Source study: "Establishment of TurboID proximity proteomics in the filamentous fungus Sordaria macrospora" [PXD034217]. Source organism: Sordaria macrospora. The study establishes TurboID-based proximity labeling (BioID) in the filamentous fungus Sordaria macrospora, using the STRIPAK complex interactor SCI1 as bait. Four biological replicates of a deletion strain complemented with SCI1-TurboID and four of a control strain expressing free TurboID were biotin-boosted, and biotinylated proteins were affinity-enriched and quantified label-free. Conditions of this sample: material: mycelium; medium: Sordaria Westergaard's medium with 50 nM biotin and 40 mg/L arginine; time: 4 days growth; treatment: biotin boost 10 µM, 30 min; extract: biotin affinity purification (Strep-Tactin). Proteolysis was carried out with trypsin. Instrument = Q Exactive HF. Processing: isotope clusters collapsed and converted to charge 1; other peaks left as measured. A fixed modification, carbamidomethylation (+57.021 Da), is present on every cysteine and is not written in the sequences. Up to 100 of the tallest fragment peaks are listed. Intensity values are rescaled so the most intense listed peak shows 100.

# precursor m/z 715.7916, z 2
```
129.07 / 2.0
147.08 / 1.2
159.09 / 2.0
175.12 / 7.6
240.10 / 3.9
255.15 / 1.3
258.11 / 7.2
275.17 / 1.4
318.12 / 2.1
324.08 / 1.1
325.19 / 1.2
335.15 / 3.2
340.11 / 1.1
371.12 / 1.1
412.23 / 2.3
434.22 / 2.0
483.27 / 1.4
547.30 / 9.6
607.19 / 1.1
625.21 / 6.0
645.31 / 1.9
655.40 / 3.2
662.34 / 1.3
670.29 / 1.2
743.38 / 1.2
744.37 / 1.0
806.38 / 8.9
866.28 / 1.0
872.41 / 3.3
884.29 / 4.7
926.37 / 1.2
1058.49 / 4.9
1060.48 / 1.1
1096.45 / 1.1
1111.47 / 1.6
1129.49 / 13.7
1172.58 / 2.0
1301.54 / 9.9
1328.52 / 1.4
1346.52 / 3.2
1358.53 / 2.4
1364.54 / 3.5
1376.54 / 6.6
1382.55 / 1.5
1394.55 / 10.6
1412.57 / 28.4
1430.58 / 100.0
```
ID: EGDSVDGSDLVCR with a sodium ion in place of a proton (+21.982 Da) (unlocalised) (0.90)
Protein match: Pyruvate carboxylase (SMACR_05967, A0A8S8ZUM7)
Location: 1134-1146
Organism: Sordaria macrospora
Precursor neutral mass: 1429.569 Da
Peak annotations: 175.12 (y1); 335.15 (y2); 434.22 (y3); 547.30 (y4); 662.34 (y5); 806.38 (y7); 1301.54 (y12); 324.08 (b3); 625.21 (b6); 884.29 (b9); 1096.45 (b11); 318.12 (y2-NH3); 645.31 (y5-NH3); 607.19 (b6-H2O); 866.28 (b9-H2O); 1430.58 (prec)